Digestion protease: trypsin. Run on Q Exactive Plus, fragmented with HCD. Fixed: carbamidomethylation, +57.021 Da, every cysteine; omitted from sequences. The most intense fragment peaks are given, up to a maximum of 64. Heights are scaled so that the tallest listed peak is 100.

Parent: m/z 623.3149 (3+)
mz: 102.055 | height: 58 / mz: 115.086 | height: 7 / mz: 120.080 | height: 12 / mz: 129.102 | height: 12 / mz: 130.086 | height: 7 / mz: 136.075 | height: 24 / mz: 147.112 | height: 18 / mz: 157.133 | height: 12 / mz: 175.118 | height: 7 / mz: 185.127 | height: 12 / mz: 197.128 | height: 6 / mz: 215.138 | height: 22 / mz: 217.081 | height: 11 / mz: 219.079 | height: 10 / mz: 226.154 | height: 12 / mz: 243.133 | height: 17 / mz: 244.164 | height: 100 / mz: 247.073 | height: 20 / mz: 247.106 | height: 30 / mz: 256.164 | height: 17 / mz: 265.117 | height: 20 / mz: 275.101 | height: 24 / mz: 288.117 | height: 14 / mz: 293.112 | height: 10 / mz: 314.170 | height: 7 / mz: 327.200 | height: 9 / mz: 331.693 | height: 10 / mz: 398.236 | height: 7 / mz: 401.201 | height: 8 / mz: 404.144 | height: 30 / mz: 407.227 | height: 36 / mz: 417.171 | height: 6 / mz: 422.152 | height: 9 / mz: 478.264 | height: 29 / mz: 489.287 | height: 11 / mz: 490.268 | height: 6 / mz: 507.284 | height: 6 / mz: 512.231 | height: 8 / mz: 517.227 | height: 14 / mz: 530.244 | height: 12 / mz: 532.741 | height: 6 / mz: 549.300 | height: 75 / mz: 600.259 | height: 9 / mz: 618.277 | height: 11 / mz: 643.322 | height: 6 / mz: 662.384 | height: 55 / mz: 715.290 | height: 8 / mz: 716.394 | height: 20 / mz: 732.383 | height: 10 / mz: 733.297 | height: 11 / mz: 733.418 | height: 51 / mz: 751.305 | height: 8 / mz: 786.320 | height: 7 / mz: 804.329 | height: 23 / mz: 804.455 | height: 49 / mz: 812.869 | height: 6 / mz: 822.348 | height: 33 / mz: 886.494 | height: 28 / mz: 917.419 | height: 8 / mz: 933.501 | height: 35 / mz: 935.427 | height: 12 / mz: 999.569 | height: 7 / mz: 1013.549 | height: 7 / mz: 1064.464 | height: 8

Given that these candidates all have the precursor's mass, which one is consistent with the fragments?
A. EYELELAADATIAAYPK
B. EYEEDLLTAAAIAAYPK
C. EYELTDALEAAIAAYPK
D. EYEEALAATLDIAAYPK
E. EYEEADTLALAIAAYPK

Answer C: EYELTDALEAAIAAYPK.

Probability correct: 99%
Annotation: a1+ (102.055) | y1-H2O+ (129.102) | y1-NH3+ (130.086) | imm(Y) (136.075) | y1+ (147.112) | internal AL-CO (157.133) | internal AL (185.127) | internal LT-H2O (197.128) | internal LT (215.138) | internal TD (217.081) | y2-H2O+ (226.154) | internal EL (243.133) | y2+ (244.164) | internal AAI (256.164) | a2+ (265.117) | b2-H2O+ (275.101) | internal TDA (288.117) | b2+ (293.112) | internal ALE (314.170) | internal AAIA (327.200) | y6++ (331.693) | internal LTDA (401.201) | b3-H2O+ (404.144) | y3+ (407.227) | b3+ (422.152) | y4+ (478.264) | b4-H2O+ (517.227) | y5+ (549.300) | b5-H2O+ (618.277) | y6+ (662.384) | y7-NH3+ (716.394) | b6-H2O+ (733.297) | y7+ (733.418) | b6+ (751.305) | b7-H2O+ (804.329) | y8+ (804.455) | b7+ (822.348) | b8-H2O+ (917.419) | y9+ (933.501) | b8+ (935.427) | b9+ (1064.464)